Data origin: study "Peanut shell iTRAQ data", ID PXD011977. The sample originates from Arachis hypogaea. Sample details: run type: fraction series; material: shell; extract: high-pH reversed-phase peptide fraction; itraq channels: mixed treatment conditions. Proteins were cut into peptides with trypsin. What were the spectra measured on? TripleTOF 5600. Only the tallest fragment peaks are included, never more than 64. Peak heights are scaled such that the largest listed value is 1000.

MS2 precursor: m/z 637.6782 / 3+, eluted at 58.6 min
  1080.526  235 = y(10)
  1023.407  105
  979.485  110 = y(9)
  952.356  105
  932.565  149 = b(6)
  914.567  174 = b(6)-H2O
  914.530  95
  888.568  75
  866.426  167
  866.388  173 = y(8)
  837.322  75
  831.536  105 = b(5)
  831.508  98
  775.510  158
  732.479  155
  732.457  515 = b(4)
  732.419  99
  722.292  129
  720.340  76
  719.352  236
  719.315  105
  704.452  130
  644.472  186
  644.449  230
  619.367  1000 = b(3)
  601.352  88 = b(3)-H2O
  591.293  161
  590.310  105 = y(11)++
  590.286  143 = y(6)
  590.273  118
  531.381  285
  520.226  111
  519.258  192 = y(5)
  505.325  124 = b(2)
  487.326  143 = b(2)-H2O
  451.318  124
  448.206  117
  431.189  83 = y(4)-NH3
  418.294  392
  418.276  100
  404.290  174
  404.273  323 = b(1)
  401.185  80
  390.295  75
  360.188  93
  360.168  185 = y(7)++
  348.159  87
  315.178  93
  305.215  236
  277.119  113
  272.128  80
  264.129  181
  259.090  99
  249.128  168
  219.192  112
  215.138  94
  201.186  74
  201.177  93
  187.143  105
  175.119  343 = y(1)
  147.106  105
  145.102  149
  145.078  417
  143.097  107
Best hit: [iTRAQ8plex]-VTNLVTLFEAAASDR, fairly high, 90%
PTMs: an iTRAQ 8-plex tag on the N-terminus; Precursor mass error: -15.1 ppm; Share of listed intensity explained: 40%; Backbone bonds with an ion: 11 of 14; Measured neutral mass: 1910.013 Da